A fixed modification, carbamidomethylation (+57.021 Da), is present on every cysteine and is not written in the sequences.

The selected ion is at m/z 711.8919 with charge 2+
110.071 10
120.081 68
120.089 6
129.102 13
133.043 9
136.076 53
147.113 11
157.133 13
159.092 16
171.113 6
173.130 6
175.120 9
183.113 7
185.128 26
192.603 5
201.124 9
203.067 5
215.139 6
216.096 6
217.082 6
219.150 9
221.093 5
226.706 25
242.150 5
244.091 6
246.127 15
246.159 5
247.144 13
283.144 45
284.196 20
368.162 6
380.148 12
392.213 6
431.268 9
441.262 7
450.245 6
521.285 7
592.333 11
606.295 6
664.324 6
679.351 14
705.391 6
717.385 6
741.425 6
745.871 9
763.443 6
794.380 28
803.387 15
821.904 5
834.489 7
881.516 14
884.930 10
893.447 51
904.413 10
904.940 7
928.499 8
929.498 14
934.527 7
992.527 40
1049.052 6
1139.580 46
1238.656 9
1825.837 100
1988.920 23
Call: AIVFVVDSAAFQR
Probability correct: 99%
Also possible: nothing close
Mods: none; Elemental formula: C66H103N17O18; Precursor error: +1.8 ppm; Share of listed intensity explained: 36%; Bond coverage: 9 of 12; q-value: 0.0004; Protein's organism: Homo sapiens
Interpreted peaks: 120.081 = immonium F; 157.133 = a2; 175.120 = y1; 185.128 = b2; 284.196 = b3; 431.268 = b4; 450.245 = y3; 521.285 = y4; 679.351 = y6; 794.380 = y7; 893.447 = y8; 992.527 = y9; 1139.580 = y10; 1238.656 = y11

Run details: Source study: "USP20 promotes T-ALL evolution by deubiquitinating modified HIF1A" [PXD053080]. Sample species: Homo sapiens. The sample: material: cell lysate immunoprecipitate; genotype: USP20-Flag overexpression; treatment: anti-Flag (USP20-Flag) pull-down. Digestion of the proteins employed trypsin. These spectra were measured on Orbitrap Exploris 480. Charge deconvolution was applied to those fragments whose charge was readable.